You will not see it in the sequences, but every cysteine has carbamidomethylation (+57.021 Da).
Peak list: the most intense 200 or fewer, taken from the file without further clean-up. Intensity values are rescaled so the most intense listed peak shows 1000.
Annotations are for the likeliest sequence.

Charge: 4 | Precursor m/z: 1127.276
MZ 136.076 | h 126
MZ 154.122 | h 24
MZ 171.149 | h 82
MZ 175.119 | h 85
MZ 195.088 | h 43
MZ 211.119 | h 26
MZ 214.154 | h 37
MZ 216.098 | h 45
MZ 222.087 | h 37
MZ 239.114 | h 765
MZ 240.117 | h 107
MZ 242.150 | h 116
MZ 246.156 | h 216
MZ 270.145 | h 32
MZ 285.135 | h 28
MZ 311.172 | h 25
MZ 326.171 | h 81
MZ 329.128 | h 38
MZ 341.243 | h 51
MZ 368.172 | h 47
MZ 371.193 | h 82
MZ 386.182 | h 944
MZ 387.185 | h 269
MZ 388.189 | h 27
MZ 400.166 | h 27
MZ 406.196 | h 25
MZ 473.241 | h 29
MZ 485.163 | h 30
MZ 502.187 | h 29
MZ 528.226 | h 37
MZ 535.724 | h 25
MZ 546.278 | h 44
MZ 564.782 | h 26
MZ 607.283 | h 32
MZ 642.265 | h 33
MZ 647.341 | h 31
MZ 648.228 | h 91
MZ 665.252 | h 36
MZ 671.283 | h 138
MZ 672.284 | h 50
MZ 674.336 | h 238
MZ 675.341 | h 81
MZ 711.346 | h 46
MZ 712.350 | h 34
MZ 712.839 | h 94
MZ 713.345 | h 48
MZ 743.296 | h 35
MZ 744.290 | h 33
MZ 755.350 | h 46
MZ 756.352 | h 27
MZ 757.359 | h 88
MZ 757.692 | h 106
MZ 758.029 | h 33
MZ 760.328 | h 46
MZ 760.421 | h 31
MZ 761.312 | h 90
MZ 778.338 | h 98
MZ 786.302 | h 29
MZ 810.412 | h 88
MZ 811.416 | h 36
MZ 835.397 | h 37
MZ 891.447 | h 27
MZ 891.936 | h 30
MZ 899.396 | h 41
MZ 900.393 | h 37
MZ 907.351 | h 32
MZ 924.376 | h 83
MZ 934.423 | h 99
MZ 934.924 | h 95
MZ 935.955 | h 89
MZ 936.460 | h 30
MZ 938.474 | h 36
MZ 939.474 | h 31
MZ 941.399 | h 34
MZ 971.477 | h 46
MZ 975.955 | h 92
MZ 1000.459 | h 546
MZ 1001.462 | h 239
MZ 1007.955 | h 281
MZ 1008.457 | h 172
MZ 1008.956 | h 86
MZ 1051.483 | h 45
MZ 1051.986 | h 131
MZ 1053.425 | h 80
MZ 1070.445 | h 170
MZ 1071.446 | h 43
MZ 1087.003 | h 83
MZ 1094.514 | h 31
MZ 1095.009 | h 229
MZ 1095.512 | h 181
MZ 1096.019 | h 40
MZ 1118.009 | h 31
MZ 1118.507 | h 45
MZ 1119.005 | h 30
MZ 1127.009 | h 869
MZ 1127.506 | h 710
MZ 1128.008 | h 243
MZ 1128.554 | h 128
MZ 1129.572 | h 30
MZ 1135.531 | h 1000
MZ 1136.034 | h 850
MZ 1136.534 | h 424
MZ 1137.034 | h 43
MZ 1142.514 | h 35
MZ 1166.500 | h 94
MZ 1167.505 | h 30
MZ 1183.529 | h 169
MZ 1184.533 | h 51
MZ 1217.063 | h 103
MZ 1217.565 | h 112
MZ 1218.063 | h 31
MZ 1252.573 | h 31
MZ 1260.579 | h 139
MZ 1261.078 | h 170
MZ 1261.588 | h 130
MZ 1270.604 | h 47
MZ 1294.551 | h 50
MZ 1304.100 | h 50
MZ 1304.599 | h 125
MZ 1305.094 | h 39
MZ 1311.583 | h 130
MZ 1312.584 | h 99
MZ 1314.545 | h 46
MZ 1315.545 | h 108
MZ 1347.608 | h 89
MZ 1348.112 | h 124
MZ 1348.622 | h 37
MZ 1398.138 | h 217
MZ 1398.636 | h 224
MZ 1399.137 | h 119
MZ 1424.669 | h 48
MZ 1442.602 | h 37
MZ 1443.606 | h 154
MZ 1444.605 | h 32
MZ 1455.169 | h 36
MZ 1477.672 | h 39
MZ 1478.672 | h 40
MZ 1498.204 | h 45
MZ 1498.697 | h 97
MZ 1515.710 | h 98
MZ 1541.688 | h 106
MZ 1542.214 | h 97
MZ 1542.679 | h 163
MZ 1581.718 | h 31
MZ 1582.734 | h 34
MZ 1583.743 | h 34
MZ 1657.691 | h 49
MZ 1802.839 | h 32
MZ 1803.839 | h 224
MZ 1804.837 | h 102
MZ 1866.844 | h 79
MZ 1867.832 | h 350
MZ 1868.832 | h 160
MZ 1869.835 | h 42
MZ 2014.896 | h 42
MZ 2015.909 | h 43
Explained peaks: 136.076 = immonium Y; 175.119 = y1; 214.154 = IQ-CO internal; 216.098 = b2; 242.150 = IQ internal; 285.135 = HF internal; 329.128 = PAC internal; 371.193 = EIQ internal; 386.182 = y6-H2O++; 388.189 = LYE-H2O internal; 400.166 = PACA internal; 406.196 = LYE internal; 485.163 = b5-NH3; 502.187 = b5; 528.226 = PACAGA internal; 546.278 = y4; 564.782 = y9++; 648.228 = b6-NH3; 665.252 = b6; 674.336 = y5; 675.341 = y5 isotope; 757.359 = y20+++; 757.692 = y20+++ isotope; 758.029 = y20+++ 2nd isotope; 760.328 = b7-H2O; 761.312 = b7-NH3; 778.338 = b7; 924.376 = b8-NH3; 935.955 = y16++; 936.460 = y16++ isotope; 941.399 = b8; 971.477 = y17++; 1000.459 = y8; 1001.462 = y8 isotope; 1051.483 = y18++; 1053.425 = b9-NH3; 1070.445 = b9; 1071.446 = b9 isotope; 1087.003 = y19++; 1135.531 = y20++; 1136.034 = y20++ isotope; 1136.534 = y20++ 2nd isotope; 1137.034 = y20++ 3rd isotope; 1166.500 = b10-NH3; 1167.505 = b10-NH3 isotope; 1183.529 = b10; 1184.533 = b10 isotope; 1217.063 = y21++; 1217.565 = y21++ isotope; 1218.063 = y21++ 2nd isotope; 1260.579 = y22++; 1261.078 = y22++ isotope; 1261.588 = y22++ 2nd isotope; 1294.551 = b11-NH3; 1304.100 = y23++; 1304.599 = y23++ isotope; 1305.094 = y23++ 2nd isotope; 1311.583 = b11; 1312.584 = b11 isotope; 1347.608 = y24++; 1348.112 = y24++ isotope; 1348.622 = y24++ 2nd isotope; 1398.138 = y25++; 1398.636 = y25++ isotope; 1399.137 = y25++ 2nd isotope; 1424.669 = b12; 1498.204 = y27++; 1498.697 = y12-NH3; 1515.710 = y12; 1581.718 = b14-NH3; 1582.734 = b14-NH3 isotope; 1583.743 = b14-NH3 2nd isotope
Peptide: TNGDNYLYEIQLSSITSSSYPACAGANICQVKPNDQHFSR
Conf.: very strong
Elemental formula: C192H293N55O67S2; Monoisotopic mass: 4505.0652 Da; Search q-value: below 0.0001; Protein's organism: Mus musculus; Order not fixed by the main ion series: T1-N2, G3-N5, S14-I15, G25-I28, C29-V31, P33-D35, H37-S39

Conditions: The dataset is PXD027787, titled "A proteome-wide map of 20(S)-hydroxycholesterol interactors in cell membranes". The sample was taken from Mus musculus. Sample details: strain: NIH3T3; material: cell lysate; extract: biotinylated 20(S)-hydroxycholesterol probe pulldown. Peptides were produced with trypsin as the protease. Precursor fragmentation: HCD.